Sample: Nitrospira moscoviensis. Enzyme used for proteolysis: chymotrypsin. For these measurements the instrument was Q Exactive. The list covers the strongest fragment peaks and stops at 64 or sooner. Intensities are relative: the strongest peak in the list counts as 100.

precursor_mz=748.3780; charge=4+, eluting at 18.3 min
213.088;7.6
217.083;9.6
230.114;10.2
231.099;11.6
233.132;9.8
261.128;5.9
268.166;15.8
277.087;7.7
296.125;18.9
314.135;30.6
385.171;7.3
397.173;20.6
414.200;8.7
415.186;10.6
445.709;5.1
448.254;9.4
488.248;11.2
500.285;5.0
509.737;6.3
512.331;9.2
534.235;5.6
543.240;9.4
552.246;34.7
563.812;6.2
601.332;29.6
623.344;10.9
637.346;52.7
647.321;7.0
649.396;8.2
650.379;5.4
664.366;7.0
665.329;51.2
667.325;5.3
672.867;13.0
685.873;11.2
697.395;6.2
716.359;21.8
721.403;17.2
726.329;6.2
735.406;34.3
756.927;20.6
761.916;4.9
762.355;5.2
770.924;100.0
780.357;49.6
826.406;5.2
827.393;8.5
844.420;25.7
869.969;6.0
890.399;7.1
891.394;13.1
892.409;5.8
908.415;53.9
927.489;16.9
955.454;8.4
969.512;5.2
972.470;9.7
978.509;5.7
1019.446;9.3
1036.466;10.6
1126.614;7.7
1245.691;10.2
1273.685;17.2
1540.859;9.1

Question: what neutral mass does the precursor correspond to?
2989.483 Da, found by subtracting 1.00728 from the m/z and multiplying the difference by 4.

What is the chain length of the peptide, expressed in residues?
It contains 26 residues.

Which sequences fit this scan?
GGKIRHKEGYFPVAPTDTQQDIRTEM[+15.9949] (confidence 99%)

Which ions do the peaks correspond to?
| m/z | ion |
|---|---|
| 217.08 | TD internal |
| 230.11 | TQ internal |
| 231.10 | y2-CH4SO |
| 268.17 | PVA internal |
| 277.09 | y2-H2O |
| 296.13 | PTD-H2O internal |
| 314.14 | PTD internal |
| 385.17 | APTD internal |
| 415.19 | PTDT internal |
| 445.71 | y7-H2O++ |
| 488.25 | y4-CH4SO |
| 500.29 | IRTE internal |
| 509.74 | y8-H2O++ |
| 512.33 | b5 |
| 534.24 | y4-H2O |
| 543.24 | PTDTQ internal |
| 552.25 | y4 |
| 563.81 | b10++ |
| 601.33 | y5-CH4SO |
| 637.35 | b11++ |
| 647.32 | y5-H2O |
| 649.40 | b6 |
| 665.33 | y5 |
| 685.87 | b12++ |
| 716.36 | y6-CH4SO |
| 735.41 | b13++ |
| 761.92 | b14-H2O++ |
| 762.36 | y6-H2O |
| 770.92 | b14++ |
| 780.36 | y6 |
| 844.42 | y7-CH4SO |
| 869.97 | b16++ |
| 890.40 | y7-H2O |
| 891.39 | y7-NH3 |
| 908.42 | y7 |
| 927.49 | b17++ |
| 1019.45 | y8-NH3 |
| 1036.47 | y8 |
| 1126.61 | b10 |
| 1245.69 | a11 |
| 1273.69 | b11 |

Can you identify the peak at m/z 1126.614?
The ion at m/z 1126.614 is b10, corresponding to the first 10 residues (GGKIRHKEGY), charge 1+.